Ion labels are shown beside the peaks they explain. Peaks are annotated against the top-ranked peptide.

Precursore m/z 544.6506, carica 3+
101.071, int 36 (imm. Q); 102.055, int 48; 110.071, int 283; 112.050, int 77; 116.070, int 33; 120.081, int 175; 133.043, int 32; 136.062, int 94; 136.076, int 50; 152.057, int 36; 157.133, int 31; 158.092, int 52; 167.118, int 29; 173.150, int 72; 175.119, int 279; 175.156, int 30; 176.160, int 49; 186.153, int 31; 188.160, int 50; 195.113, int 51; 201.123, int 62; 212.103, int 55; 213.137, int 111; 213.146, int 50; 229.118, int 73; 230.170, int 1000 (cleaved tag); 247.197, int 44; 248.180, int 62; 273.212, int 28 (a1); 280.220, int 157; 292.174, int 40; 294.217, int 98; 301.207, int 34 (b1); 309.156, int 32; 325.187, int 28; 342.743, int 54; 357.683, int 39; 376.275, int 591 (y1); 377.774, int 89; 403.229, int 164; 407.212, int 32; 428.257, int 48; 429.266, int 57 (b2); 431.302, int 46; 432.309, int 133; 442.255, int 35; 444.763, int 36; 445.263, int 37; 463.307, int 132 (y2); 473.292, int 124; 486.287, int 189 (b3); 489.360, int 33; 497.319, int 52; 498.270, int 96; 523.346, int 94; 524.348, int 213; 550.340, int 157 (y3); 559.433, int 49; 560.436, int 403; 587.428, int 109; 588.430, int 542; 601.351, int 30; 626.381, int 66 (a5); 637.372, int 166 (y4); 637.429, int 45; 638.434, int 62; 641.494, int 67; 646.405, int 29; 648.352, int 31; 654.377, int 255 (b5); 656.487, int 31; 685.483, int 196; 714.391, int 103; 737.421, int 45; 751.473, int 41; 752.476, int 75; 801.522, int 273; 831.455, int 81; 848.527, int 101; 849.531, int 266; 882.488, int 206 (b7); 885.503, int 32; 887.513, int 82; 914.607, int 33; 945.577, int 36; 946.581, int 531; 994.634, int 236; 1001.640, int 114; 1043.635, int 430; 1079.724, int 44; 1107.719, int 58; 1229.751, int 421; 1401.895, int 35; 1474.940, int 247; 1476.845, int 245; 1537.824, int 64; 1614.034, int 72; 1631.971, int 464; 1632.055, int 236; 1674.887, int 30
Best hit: [TMT6plex]-AQGPAIDLSSSK[TMT6plex] (0.90)
PTMs: a TMT 6/10/11-plex tag on the N-terminus and a TMT 6/10/11-plex tag on K12; Elemental formula: C65[13C]8H124N16[15N]2O23; Calculated monoisotopic mass: 1630.9296 Da; Precursor mass error: +0.2 ppm; Matched intensity: 23%; Cleavages seen: 9 of 11; Source protein: Formin-like protein 2 (FMNL2, Q96PY5); Residues: 669-680; Species: Homo sapiens

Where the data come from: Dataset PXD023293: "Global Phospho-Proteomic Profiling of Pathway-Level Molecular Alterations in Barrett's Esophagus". Organism(s): Homo sapiens. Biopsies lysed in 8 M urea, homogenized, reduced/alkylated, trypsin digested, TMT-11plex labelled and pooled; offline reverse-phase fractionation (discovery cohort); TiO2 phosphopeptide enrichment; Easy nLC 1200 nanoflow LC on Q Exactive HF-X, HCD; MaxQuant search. Enzyme used for proteolysis: trypsin. Instrument used: Q Exactive HF-X. Fragment peaks have been charge-reduced to 1+ wherever their charge could be determined.